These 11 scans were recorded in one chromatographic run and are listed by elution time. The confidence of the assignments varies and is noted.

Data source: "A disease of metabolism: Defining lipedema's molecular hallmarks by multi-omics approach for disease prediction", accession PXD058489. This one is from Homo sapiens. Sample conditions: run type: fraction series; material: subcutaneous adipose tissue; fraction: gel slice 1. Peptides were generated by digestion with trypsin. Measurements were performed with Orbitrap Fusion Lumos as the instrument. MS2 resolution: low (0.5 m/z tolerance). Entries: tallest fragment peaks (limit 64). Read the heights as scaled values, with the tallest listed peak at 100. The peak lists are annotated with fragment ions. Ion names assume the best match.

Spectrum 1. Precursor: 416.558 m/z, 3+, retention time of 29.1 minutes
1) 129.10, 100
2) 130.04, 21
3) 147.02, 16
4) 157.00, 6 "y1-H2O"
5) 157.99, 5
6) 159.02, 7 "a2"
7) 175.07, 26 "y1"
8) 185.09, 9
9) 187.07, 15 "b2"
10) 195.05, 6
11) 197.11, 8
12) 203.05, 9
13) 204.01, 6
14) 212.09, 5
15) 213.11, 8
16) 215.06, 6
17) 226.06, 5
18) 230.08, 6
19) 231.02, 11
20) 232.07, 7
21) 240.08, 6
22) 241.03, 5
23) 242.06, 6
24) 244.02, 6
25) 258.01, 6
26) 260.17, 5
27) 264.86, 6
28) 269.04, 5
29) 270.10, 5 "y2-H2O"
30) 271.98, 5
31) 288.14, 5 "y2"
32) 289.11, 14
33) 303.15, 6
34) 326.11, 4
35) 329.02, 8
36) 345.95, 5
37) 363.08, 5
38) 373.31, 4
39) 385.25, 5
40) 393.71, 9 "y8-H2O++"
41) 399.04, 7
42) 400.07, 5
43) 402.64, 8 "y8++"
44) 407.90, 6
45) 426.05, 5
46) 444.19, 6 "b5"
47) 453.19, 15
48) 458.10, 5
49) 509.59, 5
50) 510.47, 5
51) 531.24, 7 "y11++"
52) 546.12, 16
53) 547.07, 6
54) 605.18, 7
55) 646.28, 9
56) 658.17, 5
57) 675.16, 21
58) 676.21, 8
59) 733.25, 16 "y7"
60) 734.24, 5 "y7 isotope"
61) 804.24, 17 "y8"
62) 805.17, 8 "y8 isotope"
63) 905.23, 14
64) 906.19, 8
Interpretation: SVSVAAGESATLR
Confidence: 0.99

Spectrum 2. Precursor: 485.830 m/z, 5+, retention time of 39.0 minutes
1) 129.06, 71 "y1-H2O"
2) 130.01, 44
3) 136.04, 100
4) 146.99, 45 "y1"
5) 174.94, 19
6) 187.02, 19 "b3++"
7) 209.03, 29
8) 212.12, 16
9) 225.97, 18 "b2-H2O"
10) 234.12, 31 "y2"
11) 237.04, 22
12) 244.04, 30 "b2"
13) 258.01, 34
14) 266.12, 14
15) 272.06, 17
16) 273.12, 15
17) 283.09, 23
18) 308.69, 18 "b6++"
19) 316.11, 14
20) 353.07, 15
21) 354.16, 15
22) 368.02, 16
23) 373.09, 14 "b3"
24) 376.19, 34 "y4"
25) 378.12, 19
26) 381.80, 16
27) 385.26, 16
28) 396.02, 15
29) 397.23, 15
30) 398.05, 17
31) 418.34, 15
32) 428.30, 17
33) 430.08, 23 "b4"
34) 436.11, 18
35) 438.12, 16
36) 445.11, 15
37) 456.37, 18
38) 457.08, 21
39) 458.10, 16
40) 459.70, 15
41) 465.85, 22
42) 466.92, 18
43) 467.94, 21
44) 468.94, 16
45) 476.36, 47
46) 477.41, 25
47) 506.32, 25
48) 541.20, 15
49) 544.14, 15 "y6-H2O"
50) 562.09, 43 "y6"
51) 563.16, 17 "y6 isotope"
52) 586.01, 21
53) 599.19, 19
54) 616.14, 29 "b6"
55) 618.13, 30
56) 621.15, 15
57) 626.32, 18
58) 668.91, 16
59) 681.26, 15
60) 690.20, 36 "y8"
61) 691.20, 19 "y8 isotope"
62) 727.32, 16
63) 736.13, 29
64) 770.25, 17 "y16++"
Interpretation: KDEGEGAAGAGDHKDPSLGAGEAASK
Confidence: 0.90

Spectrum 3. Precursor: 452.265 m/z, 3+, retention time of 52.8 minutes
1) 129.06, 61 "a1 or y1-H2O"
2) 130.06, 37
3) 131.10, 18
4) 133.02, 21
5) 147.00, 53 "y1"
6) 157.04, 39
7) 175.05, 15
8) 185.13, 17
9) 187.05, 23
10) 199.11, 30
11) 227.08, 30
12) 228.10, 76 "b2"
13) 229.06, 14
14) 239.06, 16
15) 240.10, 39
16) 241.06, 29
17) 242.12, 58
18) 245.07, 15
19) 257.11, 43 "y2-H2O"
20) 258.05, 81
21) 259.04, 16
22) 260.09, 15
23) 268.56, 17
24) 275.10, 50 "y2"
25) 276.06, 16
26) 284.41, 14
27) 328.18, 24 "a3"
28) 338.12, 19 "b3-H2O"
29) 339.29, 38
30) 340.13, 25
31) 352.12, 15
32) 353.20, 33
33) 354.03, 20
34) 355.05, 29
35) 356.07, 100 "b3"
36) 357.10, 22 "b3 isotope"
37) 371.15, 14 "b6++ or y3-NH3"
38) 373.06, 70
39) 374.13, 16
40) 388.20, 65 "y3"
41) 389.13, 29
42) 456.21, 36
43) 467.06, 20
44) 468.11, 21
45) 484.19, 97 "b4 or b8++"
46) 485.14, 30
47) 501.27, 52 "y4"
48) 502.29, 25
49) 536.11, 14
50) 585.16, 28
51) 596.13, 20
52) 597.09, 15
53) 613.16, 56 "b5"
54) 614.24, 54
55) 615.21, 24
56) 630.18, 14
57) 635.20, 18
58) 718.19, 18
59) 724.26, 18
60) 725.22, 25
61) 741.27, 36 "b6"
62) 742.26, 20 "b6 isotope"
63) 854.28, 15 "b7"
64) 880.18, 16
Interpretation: RAQQEQLLLQK
Confidence: 0.99

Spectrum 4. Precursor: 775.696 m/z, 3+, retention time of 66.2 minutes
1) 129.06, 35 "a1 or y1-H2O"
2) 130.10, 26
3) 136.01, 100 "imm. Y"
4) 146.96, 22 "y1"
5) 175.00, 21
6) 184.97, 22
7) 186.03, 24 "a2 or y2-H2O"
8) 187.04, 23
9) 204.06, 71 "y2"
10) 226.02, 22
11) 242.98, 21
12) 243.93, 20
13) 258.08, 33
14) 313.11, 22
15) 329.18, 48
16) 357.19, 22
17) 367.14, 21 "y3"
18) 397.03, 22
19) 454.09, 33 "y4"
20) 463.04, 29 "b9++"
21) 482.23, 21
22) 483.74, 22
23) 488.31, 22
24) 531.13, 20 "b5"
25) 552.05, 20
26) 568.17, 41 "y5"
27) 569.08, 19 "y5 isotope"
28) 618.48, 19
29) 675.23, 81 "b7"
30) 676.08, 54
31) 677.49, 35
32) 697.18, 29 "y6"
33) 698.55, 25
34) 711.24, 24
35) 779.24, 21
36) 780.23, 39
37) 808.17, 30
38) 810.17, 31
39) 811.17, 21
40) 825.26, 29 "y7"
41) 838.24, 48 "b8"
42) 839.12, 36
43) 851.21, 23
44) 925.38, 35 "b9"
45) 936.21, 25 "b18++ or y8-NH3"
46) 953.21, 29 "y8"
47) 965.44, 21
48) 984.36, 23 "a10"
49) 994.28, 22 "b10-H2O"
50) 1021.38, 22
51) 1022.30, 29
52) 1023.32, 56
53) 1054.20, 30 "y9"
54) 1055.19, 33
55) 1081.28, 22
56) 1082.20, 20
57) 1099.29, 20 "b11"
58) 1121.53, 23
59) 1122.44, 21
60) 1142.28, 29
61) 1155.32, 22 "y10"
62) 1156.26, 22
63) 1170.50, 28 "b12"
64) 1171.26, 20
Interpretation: RGFLGSGYSSSATTQQENSYGK
Confidence: 0.99

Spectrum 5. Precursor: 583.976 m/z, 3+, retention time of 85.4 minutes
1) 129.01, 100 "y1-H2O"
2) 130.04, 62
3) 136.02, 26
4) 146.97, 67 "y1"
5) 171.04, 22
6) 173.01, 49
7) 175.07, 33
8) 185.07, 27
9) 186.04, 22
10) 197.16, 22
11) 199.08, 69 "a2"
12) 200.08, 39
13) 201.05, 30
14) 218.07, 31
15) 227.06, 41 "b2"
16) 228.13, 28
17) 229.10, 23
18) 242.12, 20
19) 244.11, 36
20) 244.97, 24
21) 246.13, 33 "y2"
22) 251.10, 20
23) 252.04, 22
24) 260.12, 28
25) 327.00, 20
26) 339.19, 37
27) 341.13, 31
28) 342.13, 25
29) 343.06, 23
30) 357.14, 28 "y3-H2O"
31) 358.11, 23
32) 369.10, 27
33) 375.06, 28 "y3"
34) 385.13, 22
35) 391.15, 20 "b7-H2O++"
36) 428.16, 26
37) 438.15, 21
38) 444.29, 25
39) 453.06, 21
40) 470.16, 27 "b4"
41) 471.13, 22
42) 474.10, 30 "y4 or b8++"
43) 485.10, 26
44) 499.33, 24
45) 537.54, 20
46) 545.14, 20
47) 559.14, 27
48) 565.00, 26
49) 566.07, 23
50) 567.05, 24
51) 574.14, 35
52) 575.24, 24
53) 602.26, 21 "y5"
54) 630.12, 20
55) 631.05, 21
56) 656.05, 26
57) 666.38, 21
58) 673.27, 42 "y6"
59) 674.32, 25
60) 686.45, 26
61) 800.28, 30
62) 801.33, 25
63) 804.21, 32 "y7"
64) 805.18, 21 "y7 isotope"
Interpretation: LIKDVTEM[+15.9949]MAQVEVK
Confidence: 0.80
Not ruled out: LIKDVTEMM[+15.9949]AQVEVK, 0.20
Localization is not certain.

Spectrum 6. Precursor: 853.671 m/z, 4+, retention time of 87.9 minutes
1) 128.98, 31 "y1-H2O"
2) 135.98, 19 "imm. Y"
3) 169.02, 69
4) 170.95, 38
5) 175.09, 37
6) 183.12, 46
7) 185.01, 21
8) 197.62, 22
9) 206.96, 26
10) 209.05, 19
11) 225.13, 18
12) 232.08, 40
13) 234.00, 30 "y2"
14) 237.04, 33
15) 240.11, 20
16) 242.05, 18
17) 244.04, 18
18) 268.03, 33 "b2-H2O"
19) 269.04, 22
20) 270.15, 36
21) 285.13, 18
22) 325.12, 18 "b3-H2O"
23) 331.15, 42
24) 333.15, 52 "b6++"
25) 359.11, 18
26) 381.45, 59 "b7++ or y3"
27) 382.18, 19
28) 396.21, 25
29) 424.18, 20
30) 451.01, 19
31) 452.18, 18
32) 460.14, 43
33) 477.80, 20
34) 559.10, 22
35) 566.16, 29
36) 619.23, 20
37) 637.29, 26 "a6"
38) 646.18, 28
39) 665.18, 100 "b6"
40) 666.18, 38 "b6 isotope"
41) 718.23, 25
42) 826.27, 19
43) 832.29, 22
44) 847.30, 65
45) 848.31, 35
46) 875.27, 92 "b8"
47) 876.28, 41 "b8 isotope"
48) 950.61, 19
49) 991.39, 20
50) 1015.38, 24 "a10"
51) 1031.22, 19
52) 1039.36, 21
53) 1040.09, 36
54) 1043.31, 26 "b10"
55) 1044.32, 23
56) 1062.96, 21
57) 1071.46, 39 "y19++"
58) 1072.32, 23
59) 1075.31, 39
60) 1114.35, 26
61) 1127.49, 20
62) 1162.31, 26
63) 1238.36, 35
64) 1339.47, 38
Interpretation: ERGPPQPLPAVQPSGPINM[+15.9949]EETRPEGSYFSK
Confidence: 0.90

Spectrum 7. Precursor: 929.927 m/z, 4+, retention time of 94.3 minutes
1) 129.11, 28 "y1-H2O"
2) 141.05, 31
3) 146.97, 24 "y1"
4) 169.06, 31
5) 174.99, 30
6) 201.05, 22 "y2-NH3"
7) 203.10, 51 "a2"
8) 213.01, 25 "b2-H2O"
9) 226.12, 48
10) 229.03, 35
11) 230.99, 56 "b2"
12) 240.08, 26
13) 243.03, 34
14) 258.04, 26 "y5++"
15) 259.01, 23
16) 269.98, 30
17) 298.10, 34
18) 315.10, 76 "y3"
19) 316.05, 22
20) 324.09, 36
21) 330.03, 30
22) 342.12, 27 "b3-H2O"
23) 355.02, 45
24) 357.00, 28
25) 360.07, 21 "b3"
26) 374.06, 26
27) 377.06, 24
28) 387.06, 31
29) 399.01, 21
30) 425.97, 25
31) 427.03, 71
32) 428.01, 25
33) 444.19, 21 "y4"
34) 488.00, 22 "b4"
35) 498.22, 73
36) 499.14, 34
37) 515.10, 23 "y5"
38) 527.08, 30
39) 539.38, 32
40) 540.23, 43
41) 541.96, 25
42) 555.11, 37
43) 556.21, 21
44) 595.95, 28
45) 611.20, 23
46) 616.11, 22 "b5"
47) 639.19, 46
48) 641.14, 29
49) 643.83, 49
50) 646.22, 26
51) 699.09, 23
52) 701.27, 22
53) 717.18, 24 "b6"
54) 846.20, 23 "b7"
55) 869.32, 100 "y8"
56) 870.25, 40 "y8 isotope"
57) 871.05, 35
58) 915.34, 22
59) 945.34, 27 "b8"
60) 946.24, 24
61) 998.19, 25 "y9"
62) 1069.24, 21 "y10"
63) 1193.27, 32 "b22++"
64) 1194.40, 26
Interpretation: TEEQKTEVEETAGSVPAEELVEM[+15.9949]DAEPQEAEPAK
Confidence: 0.99

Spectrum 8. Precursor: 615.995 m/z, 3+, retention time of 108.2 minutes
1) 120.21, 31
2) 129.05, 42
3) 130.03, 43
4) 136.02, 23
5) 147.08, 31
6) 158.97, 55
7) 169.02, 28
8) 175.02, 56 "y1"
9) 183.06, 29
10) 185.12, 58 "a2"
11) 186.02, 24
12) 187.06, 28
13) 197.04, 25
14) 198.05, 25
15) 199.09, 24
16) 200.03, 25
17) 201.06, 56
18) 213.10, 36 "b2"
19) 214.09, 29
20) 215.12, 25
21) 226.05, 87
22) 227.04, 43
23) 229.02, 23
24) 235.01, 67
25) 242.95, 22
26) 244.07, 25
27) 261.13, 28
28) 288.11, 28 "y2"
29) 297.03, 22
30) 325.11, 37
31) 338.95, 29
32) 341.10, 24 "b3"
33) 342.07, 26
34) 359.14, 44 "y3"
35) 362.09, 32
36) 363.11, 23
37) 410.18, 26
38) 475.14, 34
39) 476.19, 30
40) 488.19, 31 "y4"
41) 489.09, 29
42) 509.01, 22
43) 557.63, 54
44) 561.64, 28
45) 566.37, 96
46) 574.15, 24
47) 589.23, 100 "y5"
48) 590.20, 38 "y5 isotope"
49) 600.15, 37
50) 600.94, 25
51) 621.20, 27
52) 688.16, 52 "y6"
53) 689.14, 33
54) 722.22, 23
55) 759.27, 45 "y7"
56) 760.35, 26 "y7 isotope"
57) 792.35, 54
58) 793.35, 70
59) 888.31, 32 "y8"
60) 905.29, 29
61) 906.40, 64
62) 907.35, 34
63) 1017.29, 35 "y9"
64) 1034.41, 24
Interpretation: LVQGGVFQEEAVTEALR
Confidence: 0.99

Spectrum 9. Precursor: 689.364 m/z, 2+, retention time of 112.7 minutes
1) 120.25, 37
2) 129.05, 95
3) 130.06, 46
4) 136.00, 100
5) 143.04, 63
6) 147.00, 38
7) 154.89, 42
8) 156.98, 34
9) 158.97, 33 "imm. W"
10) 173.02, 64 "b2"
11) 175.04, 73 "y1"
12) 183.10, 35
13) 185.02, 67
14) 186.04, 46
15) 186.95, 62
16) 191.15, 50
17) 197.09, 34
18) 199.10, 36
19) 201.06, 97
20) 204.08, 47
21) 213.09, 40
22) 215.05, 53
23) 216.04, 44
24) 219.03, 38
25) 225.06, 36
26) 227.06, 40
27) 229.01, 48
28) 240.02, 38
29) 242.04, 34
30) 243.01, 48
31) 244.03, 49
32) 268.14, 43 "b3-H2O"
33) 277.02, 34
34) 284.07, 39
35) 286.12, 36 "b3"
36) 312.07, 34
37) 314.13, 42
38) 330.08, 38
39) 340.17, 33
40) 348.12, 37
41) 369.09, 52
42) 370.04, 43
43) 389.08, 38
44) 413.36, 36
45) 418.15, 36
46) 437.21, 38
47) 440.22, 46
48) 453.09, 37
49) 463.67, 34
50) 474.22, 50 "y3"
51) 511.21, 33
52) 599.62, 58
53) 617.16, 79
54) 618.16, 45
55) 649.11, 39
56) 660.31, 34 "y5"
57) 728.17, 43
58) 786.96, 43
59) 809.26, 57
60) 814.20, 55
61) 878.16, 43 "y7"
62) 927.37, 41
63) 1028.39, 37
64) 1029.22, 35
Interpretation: ATLTLAM[+15.9949]ADWLR
Confidence: 0.90

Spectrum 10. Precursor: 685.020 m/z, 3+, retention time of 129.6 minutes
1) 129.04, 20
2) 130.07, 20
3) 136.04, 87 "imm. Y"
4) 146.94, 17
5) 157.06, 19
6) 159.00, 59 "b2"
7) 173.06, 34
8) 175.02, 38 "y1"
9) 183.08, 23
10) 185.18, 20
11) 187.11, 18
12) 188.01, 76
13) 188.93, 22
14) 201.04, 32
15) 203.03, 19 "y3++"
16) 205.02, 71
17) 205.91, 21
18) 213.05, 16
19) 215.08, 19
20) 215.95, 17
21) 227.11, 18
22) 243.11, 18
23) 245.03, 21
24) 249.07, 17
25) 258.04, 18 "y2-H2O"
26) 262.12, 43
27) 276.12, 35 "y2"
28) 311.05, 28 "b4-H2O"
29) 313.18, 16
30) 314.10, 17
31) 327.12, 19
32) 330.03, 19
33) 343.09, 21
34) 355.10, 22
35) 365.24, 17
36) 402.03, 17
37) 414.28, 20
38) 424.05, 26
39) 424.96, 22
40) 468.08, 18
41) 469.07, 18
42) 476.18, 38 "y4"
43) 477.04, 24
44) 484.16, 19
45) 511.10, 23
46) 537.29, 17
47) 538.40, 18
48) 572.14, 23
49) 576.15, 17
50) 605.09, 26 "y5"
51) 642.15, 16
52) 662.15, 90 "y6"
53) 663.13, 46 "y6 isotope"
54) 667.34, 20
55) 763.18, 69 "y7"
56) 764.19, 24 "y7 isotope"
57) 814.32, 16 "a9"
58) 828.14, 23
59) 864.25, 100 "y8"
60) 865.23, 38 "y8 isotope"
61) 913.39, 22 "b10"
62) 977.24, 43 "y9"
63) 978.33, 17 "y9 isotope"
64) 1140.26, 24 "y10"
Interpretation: ASLGALSLEAYLTTGEAETR
Confidence: 0.99

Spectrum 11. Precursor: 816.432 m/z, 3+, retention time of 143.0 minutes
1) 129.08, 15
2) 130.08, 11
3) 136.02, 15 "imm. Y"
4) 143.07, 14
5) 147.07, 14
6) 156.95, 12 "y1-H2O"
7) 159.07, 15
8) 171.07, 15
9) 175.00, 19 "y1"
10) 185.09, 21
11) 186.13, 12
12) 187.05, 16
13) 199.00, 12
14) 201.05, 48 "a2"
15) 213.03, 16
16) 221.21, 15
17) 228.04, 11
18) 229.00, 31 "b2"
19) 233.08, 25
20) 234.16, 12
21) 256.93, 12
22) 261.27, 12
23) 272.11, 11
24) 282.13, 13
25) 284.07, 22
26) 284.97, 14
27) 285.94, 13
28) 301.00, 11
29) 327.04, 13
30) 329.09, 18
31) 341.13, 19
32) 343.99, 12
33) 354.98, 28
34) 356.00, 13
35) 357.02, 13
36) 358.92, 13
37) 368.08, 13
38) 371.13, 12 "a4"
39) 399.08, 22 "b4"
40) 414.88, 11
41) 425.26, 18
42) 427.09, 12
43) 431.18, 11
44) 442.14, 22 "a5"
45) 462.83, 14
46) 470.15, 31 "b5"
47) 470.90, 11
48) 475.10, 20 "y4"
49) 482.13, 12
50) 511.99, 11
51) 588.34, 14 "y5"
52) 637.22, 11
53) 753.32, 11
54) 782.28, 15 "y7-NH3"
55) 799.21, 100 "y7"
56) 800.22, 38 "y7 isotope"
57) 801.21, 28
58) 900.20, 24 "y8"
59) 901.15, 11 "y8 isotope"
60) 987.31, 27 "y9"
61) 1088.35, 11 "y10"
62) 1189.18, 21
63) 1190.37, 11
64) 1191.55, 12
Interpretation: DLLGAISGIASPYTTSTPNINSVR
Confidence: 0.90